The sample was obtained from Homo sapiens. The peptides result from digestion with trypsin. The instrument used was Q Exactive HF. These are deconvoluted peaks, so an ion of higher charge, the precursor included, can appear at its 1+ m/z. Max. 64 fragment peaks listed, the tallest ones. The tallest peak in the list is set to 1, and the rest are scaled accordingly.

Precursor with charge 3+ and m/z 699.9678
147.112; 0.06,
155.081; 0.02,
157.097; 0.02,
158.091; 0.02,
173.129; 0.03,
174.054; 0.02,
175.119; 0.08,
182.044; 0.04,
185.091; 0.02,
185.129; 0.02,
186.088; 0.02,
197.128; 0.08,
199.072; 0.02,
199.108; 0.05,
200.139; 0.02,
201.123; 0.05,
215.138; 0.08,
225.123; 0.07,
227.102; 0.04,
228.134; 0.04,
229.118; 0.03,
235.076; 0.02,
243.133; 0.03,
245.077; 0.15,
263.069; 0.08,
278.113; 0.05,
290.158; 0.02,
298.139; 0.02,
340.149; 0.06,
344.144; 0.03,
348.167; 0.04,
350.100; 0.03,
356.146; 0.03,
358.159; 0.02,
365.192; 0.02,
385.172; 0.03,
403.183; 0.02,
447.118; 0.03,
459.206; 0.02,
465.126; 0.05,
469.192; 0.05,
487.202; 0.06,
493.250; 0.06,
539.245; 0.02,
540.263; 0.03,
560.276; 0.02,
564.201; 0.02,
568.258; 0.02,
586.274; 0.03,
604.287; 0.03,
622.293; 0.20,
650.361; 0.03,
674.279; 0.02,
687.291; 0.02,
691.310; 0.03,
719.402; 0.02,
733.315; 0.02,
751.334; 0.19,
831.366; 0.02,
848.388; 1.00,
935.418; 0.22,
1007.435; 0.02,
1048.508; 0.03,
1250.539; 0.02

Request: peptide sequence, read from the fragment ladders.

The neutral mass of the precursor (m/z 699.9678, 3+) is 2096.882 Da.

Starting from water plus a proton (19.018), the y series reads from the C-terminus:
y1 175.119: +156.101 = R
y2 365.192: +190.073 = W(+3.99)
y3 493.250: +128.058 = Q
y4 622.293: +129.043 = E
y5 751.334: +129.041 = E
y6 848.388: +97.054 = P
y7 935.418: +87.030 = S
y8 1048.508: +113.090 = L/I
Difference between MH+ and the last y ion: 1049.38 = a stretch that the mass alone does not identify

b fragments, read from the N-terminus, starting with one proton (1.007):
b2 243.133: +242.126 = a gap consistent with E + L/I, or K + N
b3 358.159: +115.026 = D
b4 487.202: +129.043 = E
b5 586.274: +99.072 = V

The complement of y 1048.508 lies 464.11 from b 586.274: a stretch that the mass alone does not identify

Sequence with mass gaps: {242.126}DEV{464.11}LSPEEQW[Trp->Kynurenin]R. L stands for leucine or isoleucine, which have the same mass.

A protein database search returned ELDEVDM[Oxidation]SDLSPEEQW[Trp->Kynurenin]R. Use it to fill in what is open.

242.126 Da is EL, whose residues add up to 242.127.
464.11 Da is DM[Oxidation]SD, whose residues add up to 464.121.
The peptide's calculated mass is 2096.884 Da.

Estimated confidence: very likely, 90%
Interpreted peaks: internal SP-CO (157.097) | y1-NH3 (158.091) | internal LS-CO (173.129) | y1 (175.119) | internal SP (185.091) | internal PE-CO (199.108) | internal LS (201.123) | a2 (215.138) | b2-H2O (225.123) | internal PE (227.102) | internal LD (229.118) | internal M[Oxidation]S (235.076) | b2 (243.133) | internal DE (245.077) | internal DM[Oxidation] (263.069) | b3-H2O (340.149) | internal DEV (344.144) | y2-NH3 (348.167) | internal DM[Oxidation]S (350.100) | internal PEE (356.146) | b3 (358.159) | y2 (365.192) | internal SDLS (403.183) | y7-H2O²⁺ (459.206) | internal DM[Oxidation]SD (465.126) | b4-H2O (469.192) | b4 (487.202) | y3 (493.250) | b5-H2O (568.258) | b5 (586.274) | y4-H2O (604.287) | y4 (622.293) | internal PEEQW[Trp->Kynurenin] (674.279) | y5 (751.334) | y6-NH3 (831.366) | y6 (848.388) | y7 (935.418) | y8 (1048.508)